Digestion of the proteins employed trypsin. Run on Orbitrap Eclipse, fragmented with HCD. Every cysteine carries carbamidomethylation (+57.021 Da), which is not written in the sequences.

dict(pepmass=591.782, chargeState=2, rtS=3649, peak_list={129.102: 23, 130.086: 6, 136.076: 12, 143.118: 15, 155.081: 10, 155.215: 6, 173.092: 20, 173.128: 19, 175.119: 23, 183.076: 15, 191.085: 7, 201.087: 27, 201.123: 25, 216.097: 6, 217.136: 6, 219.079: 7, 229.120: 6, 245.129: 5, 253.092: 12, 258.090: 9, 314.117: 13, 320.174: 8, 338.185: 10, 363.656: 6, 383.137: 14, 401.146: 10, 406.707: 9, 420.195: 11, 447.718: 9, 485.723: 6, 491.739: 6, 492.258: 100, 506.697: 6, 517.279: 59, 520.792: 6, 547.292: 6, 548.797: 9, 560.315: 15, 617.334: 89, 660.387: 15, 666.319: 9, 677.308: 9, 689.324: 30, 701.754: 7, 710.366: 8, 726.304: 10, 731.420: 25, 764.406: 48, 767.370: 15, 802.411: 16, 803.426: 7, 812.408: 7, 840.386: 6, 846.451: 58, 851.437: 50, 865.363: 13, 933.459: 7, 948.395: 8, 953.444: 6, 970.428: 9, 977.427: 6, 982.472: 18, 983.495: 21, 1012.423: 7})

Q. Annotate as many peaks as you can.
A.
| m/z | ion |
|---|---|
| 173.092 | a2 |
| 175.119 | y1 |
| 183.076 | b2-H2O |
| 201.087 | b2 |
| 314.117 | b3-H2O |
| 401.146 | b4-H2O |
| 491.739 | y9++ |
| 560.315 | y5 |
| 617.334 | y6 |
| 764.406 | y7 |
| 851.437 | y8 |
| 982.472 | y9 |

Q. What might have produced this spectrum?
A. EAMSFGGQSLR (very strong)
Likely interfering peptide: DSKHEELMLGDPCLK [z=3] - y4 517.279, y6 689.324, b6 726.304, y7 802.411, b8 970.428